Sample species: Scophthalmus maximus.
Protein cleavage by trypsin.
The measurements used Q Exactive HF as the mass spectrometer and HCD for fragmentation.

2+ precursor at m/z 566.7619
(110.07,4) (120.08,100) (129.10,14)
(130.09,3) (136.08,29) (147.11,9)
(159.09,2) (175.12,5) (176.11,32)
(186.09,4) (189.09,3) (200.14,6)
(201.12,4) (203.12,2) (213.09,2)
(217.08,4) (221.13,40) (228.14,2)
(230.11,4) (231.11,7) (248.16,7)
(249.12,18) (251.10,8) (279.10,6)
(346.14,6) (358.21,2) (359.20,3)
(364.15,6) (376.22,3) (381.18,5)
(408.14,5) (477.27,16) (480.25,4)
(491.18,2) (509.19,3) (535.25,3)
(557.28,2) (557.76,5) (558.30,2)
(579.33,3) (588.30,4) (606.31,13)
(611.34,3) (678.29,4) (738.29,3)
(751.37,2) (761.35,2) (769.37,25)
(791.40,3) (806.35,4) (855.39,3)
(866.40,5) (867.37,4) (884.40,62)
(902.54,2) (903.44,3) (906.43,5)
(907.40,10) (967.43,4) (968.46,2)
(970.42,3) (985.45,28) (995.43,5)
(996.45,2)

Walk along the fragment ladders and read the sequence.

With m/z 566.7619 and charge 2+, the precursor has a neutral mass of 1131.509 Da.

y series | from C-terminus | start H2O + H+ (19.018):
y1 147.11: +128.09 = K
y2 248.16: +101.05 = T
y3 376.22: +128.06 = Q
y4 477.27: +101.05 = T
y5 606.31: +129.04 = E
y6 769.37: +163.06 = Y
y7 884.40: +115.03 = D
y8 985.45: +101.05 = T
Last y ion to MH+: 147.07 = F

b ions in order from the N-terminus, measured from a proton (1.007):
b2 249.12: +248.11 = possibly F + T
b3 364.15: +115.03 = D

Sequence matched: FTDYETQTK (theoretical mass 1131.508 Da).

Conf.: confident
Matched peaks:
120.08: immonium F
129.10: y1-H2O+
130.09: y1-NH3+
136.08: immonium Y
147.11: y1+
189.09: internal TD-CO
217.08: internal TD
221.13: a2+
230.11: internal TQ
231.11: b2-H2O+
248.16: y2+
249.12: b2+
251.10: internal DY-CO
279.10: internal DY
346.14: b3-H2O+
358.21: y3-H2O+
359.20: y3-NH3+
364.15: b3+
376.22: y3+
408.14: internal DYE
477.27: y4+
509.19: internal TDYE
557.76: p-H2O++
588.30: y5-H2O+
606.31: y5+
769.37: y6+
866.40: y7-H2O+
867.37: y7-NH3+
884.40: y7+
967.43: y8-H2O+
985.45: y8+